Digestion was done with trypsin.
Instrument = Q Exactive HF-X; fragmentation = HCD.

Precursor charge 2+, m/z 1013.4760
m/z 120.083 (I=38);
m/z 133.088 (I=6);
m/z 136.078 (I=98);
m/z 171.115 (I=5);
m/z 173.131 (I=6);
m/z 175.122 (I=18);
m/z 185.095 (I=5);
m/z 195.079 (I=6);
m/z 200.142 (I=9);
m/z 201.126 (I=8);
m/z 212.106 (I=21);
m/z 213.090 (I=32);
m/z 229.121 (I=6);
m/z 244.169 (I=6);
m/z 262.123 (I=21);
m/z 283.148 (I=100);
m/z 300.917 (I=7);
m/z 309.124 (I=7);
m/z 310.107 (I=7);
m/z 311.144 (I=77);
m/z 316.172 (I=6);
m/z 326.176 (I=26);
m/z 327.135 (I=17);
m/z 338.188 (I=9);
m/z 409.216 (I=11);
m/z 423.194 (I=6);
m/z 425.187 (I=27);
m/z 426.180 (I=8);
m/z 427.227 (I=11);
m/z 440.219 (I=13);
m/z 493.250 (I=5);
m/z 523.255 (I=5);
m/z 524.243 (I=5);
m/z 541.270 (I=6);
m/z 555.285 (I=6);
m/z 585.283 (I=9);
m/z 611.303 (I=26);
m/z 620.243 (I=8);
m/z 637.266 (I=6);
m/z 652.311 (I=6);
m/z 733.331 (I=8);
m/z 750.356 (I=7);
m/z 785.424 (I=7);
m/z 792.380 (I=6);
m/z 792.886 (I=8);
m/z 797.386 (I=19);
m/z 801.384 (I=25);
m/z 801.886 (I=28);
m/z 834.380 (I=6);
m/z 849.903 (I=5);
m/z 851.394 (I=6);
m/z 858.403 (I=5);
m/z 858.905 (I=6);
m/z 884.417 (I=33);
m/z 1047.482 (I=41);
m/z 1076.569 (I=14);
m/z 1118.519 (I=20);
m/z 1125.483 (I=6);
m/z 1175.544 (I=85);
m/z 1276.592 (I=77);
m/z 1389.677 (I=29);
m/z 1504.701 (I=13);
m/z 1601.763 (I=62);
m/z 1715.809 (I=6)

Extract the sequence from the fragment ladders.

The 2+ precursor ion, m/z 1013.4760, has neutral mass 2024.937 Da.

We read the y series from the C-terminus, starting from water plus a proton (19.018):
y1 175.122: +156.104 = R
y2 338.188: +163.066 = Y
y4 611.303: +273.115 = maybe C(+57.02) + L/I, or S + W; order not shown
y5 797.386: +186.083 = W
y6 884.417: +87.031 = S
y7 1047.482: +163.065 = Y
y8 1118.519: +71.037 = A
y9 1175.544: +57.025 = G
y10 1276.592: +101.048 = T
y11 1389.677: +113.085 = L/I
y12 1504.701: +115.024 = D
y13 1601.763: +97.062 = P
y14 1715.809: +114.046 = N
Remainder from the last y ion to MH+: 310.14 = maybe F + Y; order not shown

With a proton (1.007) as the starting point, the b ladder from the N-terminus reads:
b2 311.144: +310.137 = maybe F + Y; order not shown
b3 425.187: +114.043 = N
b5 637.266: +212.079 = maybe D + P; order not shown
b6 750.356: +113.090 = L/I

Sequence with mass gaps: <310.137>NPDLTGAYSW<273.115>YR. Mass does not tell L from I, so L stands for either.

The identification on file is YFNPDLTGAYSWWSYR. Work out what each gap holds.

YF weighs 310.132, for the gap of 310.137.
WS weighs 273.111, for the gap of 273.115.
The whole peptide comes to 2024.906 Da, against 2024.937 measured.

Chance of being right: 99%
Ion assignments: Imm-F = 120.08 | Imm-Y = 136.08 | y1 = 175.12 | int PD-28 = 185.10 | int DL-28 = 201.13 | int NP = 212.11 | int PD = 213.09 | int DL = 229.12 | int FN = 262.12 | a2 = 283.15 | b2 = 311.14 | int PDL = 326.18 | int NPD = 327.14 | y2 = 338.19 | b3 = 425.19 | int PDLT = 427.23 | int NPDL = 440.22 | int PDLTGA = 555.29 | y4 = 611.30 | b5-17 = 620.24 | b5 = 637.27 | b6-17 = 733.33 | b6 = 750.36 | y13-18(2+) = 792.38 | y13-18(2+) 13C = 792.89 | y5 = 797.39 | y13(2+) = 801.38 | y13(2+) 13C = 801.89 | b7-17 = 834.38 | y14(2+) = 858.40 | y14(2+) 13C = 858.91 | y6 = 884.42 | y7 = 1047.48 | y8 = 1118.52 | y9 = 1175.54 | y10 = 1276.59 | y11 = 1389.68 | y12 = 1504.70 | y13 = 1601.76 | y14 = 1715.81